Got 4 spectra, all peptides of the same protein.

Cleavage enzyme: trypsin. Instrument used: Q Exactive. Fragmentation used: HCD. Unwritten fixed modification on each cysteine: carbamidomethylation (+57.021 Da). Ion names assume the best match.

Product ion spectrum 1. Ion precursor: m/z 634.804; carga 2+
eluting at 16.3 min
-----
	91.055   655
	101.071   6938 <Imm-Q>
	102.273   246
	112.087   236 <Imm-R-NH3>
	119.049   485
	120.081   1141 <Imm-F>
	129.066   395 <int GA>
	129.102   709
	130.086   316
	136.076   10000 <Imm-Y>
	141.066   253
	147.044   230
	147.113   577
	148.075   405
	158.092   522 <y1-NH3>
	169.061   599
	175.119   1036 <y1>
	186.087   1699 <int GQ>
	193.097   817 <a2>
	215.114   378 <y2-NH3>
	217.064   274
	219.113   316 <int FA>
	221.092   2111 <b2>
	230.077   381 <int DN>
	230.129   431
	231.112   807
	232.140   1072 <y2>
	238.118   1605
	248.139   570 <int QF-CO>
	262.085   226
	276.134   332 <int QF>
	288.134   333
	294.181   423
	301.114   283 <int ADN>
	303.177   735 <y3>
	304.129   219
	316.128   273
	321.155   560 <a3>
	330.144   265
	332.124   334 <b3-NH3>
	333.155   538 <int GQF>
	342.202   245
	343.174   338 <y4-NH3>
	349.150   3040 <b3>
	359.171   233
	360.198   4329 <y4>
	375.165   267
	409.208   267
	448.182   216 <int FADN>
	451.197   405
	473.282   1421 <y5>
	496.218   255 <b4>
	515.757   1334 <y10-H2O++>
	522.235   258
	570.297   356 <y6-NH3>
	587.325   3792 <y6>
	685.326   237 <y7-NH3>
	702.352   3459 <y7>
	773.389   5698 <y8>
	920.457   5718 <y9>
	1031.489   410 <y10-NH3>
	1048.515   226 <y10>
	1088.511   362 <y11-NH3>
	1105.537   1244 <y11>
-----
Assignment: YGQFADNIGAGR (prob. 99%)

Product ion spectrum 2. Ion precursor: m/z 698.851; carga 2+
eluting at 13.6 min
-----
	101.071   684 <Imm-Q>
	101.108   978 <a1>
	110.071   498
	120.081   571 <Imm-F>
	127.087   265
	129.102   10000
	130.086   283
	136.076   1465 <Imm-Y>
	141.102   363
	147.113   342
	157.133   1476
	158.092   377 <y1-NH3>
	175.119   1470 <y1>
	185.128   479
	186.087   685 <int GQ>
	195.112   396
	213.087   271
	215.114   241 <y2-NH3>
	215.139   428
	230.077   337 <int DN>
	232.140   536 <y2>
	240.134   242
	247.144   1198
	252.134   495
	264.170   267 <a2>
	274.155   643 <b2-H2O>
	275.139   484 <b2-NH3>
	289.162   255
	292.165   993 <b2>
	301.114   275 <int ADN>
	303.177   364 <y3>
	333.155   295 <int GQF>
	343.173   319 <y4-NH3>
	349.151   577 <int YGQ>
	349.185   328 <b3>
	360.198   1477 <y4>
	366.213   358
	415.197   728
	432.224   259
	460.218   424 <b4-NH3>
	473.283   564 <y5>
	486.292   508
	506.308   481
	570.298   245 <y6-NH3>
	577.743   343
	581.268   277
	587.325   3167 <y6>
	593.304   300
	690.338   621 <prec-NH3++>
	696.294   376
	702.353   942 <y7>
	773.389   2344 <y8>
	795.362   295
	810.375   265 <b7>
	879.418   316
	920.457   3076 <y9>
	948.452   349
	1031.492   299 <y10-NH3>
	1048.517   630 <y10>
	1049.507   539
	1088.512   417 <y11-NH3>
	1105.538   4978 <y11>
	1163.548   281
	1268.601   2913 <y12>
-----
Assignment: KYGQFADNIGAGR (prob. 99%)

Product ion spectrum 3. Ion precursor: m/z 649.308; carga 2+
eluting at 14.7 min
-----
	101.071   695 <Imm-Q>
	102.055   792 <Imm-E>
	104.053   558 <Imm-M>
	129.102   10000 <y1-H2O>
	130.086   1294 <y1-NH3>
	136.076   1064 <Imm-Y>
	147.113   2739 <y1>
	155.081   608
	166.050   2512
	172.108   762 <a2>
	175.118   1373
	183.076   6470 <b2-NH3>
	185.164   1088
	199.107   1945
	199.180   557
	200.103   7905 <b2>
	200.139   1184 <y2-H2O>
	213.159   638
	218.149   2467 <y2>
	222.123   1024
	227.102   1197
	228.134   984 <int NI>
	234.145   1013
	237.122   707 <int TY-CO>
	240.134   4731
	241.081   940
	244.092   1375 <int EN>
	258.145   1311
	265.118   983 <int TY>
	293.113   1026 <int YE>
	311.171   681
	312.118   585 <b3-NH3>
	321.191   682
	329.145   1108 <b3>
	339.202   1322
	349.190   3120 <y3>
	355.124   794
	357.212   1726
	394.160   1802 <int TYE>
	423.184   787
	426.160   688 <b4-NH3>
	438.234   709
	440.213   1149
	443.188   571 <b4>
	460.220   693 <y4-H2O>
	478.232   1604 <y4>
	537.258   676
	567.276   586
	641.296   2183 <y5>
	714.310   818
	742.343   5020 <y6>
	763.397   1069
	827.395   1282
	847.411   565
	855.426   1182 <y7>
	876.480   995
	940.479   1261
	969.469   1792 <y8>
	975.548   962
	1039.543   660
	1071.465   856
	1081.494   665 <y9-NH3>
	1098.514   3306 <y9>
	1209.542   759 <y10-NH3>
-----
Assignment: AQENITYEMAK (prob. 99%)
Looks chimeric with: EKVILM(ox)EGFSK [z=2] - y2 (234.145), b2 (258.145), b3 (357.212), y4 (438.234), y5 (567.276), y6 (714.310), y7 (827.395), y8 (940.479), y9 (1039.543)

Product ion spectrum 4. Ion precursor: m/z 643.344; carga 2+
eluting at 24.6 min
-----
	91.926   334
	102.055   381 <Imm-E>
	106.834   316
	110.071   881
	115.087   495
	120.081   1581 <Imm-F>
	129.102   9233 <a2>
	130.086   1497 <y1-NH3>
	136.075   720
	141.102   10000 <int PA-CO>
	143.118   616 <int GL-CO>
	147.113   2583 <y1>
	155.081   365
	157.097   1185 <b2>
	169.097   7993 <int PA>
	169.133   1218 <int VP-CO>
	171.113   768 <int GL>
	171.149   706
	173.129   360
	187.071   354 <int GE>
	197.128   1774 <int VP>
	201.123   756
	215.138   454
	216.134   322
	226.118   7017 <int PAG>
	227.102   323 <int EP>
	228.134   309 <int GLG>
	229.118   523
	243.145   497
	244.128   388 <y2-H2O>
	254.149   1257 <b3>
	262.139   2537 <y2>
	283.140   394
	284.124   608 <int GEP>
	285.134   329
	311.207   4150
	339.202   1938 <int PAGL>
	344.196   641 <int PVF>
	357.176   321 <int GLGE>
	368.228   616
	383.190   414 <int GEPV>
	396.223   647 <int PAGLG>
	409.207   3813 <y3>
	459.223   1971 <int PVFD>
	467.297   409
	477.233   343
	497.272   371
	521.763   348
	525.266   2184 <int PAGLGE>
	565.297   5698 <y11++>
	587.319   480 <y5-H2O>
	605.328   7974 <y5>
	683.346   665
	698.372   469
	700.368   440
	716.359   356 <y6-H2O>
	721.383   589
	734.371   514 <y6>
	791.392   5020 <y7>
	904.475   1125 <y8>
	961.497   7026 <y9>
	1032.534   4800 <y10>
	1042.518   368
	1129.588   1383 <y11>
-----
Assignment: GVPAGLGEPVFDK (prob. 99%)

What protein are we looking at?
Chorismate synthase (aroC, A3DDD8, Acetivibrio thermocellus).

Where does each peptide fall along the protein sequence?
KYGQFADNIGAGR (132-144), YGQFADNIGAGR (133-144), AQENITYEMAK (183-193), GVPAGLGEPVFDK (236-248).

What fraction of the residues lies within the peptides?
They cover 37 of 394 residues (9%).